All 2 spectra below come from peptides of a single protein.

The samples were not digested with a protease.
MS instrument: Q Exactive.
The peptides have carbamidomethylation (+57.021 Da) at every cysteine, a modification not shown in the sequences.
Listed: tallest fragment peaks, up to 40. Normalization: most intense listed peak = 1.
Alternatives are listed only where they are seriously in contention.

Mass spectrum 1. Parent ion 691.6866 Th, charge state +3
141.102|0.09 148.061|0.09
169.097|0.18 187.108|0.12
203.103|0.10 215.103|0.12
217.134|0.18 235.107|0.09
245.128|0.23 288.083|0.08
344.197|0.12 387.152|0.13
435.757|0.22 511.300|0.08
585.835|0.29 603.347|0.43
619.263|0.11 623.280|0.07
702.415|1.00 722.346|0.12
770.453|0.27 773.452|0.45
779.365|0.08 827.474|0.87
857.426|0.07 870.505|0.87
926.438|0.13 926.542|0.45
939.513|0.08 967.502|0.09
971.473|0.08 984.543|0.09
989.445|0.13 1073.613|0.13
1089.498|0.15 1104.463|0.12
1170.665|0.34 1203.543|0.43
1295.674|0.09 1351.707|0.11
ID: VDGDVVHGFYNPAVSRIVE
Match confidence: secure
Alternatives: none close
Assignments: {"141.102": "internal PA-CO", "148.061": "y1", "169.097": "internal PA", "187.108": "a2", "215.103": "b2", "288.083": "internal DGD", "387.152": "b4", "435.757": "y8^2", "511.300": "internal PAVSR", "603.347": "y5", "702.415": "y6", "722.346": "b7", "773.452": "y7", "779.365": "b8", "857.426": "b16^2", "870.505": "y8", "926.438": "b9", "984.543": "y9", "1089.498": "b10", "1203.543": "b11", "1351.707": "y12"}

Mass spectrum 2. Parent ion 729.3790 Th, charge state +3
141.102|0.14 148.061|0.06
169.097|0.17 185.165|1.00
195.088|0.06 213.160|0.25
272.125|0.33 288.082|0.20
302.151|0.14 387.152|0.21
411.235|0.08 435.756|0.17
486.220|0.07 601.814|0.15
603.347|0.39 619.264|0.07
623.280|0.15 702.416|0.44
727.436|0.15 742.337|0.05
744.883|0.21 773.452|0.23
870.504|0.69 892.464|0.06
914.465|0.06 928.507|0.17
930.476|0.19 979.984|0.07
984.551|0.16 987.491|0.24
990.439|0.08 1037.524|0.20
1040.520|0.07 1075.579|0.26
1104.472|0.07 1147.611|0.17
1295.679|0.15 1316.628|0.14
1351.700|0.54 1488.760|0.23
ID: IVDGDVVHGFYNPAVSRIVE
Match confidence: secure
Alternatives: none close
Assignments: {"141.102": "internal PA-CO", "148.061": "y1", "169.097": "internal PA", "185.165": "a2", "195.088": "internal HG", "213.160": "b2", "272.125": "internal VDG", "288.082": "internal DGD", "387.152": "internal VDGD", "435.756": "y8^2", "603.347": "y5", "702.416": "y6", "744.883": "y13^2", "773.452": "y7", "870.504": "y8", "984.551": "y9", "987.491": "y18^2", "1147.611": "y10", "1316.628": "b12", "1351.700": "y12", "1488.760": "y13"}

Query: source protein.
Calcium-transporting ATPase type 2C member 1 (Atp2c1, Q80XR2, Mus musculus).

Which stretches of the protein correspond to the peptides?
IVDGDVVHGFYNPAVSRIVE (386-405), VDGDVVHGFYNPAVSRIVE (387-405).

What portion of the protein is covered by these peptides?
20 of 918 residues, which is 2%.